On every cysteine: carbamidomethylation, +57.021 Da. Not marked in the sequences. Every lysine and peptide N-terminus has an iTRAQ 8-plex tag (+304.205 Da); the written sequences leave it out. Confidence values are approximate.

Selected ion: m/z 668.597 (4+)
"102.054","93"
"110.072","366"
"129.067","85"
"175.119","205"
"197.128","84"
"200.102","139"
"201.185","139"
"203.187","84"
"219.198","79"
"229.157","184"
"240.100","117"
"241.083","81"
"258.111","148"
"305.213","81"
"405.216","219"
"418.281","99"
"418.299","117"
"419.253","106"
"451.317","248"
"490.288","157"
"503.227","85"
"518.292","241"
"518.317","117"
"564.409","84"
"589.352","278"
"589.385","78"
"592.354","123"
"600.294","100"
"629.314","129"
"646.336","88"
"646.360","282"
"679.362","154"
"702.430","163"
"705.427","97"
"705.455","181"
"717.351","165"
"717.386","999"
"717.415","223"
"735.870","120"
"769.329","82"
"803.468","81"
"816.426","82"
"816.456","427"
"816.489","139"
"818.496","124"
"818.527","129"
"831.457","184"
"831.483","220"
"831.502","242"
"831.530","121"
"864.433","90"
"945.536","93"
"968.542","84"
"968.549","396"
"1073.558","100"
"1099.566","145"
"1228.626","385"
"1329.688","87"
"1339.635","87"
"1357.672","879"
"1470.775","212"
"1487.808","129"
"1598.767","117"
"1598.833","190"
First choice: NAVLEHMEELQEQVAQLTER
Est. probability: 99%
Calculated monoisotopic mass: 2670.3590 Da | Share of listed intensity explained: 58% | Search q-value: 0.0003 | From protein: Formin like 1 (FMNL1, A0ABI7WYB4) | Residues: 404-423 | Species: Felis catus | Precursor neutral mass: 2670.359 Da | Order not shown by the fragments: L4-E5, T18-E19
Explained peaks: y1 = 175.119, y3 = 405.216, y4 = 518.292, y5 = 646.360, y6 = 717.386, y7 = 816.456, y9 = 1073.558, b1 = 419.253, b2 = 490.288, b3 = 589.352, b5 = 831.483, b6 = 968.549, b7 = 1099.566, b8 = 1228.626, b9 = 1357.672, b10 = 1470.775, b10++ = 735.870, b11 = 1598.833, b12++ = 864.433, y5-NH3 = 629.314, b9-H2O = 1339.635, internal AQ = 200.102, Imm-E = 102.054, Imm-H = 110.072, tag ion = 305.213

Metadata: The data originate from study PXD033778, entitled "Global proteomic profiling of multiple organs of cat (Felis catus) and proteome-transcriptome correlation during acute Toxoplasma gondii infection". The sample was prepared from Felis catus. Sample conditions: time: 7 days post-infection. Protease for the digest: trypsin. The instrument in this experiment was TripleTOF 5600.